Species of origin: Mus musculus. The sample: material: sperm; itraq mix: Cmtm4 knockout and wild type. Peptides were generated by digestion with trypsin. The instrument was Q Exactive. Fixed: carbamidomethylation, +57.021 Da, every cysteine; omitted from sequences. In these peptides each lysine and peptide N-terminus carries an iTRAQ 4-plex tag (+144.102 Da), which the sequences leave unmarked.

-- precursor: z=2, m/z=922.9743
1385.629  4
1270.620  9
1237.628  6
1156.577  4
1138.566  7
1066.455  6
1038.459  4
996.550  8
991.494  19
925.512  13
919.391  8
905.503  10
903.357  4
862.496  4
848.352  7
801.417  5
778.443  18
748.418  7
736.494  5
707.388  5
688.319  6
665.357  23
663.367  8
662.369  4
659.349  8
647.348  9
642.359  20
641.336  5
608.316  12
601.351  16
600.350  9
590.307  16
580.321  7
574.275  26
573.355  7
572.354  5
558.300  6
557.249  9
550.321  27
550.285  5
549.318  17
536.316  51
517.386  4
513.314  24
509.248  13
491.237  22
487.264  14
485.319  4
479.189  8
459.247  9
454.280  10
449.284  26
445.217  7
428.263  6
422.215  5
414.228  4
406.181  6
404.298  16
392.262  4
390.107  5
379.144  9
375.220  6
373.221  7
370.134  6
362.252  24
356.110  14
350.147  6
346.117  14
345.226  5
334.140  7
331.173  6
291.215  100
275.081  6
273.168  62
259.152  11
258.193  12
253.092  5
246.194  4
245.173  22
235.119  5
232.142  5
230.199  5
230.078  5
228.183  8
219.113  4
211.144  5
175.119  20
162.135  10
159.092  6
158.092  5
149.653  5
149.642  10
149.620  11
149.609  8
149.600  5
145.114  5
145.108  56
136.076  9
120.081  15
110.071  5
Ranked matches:
1. NYSVVFPHDEPLAGR	confident
Modified residues: only the fixed ones
Molecular formula: C81[13C]3H125N22[15N]O24
Error: +0.1 ppm
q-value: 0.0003
Protein match: Sarcosine dehydrogenase, mitochondrial (Sardh, Q99LB7)
Protein's organism: Mus musculus
Measured neutral mass: 1843.934 Da
Identified fragments: 175.12: y1; 232.14: y2; 513.31: y5; 642.36: y6; 991.49: y9; 1138.57: y10; 1237.63: y11; 259.15: b1; 422.22: b2; 509.25: b3; 608.32: b4; 707.39: b5; 158.09: y1-NH3; 491.24: b3-H2O; 590.31: b4-H2O; 580.32: a4; 110.07: Imm-H; 120.08: Imm-F; 136.08: Imm-Y; 145.11: whole tag